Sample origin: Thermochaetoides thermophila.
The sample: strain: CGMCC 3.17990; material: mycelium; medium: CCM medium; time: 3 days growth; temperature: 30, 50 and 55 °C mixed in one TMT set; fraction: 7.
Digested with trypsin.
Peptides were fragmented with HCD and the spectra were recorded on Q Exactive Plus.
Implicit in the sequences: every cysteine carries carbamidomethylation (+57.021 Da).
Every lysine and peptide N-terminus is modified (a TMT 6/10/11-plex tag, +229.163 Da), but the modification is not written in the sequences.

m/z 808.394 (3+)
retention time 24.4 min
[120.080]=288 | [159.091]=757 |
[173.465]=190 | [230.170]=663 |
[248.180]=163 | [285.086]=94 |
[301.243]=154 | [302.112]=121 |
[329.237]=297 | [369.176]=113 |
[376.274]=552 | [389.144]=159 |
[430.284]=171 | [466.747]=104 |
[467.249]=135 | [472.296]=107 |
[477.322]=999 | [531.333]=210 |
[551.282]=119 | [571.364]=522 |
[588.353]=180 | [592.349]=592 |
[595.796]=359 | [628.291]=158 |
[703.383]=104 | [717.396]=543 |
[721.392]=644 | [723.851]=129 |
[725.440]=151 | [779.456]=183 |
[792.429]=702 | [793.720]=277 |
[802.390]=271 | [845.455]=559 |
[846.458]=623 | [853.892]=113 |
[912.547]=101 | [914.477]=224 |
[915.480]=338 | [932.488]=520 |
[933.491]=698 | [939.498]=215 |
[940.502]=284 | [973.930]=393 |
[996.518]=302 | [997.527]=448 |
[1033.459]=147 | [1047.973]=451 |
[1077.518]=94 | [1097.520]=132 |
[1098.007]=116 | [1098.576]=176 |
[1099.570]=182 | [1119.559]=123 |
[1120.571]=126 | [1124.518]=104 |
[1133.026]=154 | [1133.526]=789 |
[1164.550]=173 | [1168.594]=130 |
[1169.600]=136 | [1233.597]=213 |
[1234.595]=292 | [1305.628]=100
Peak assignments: nothing assigned
Assignment: not identified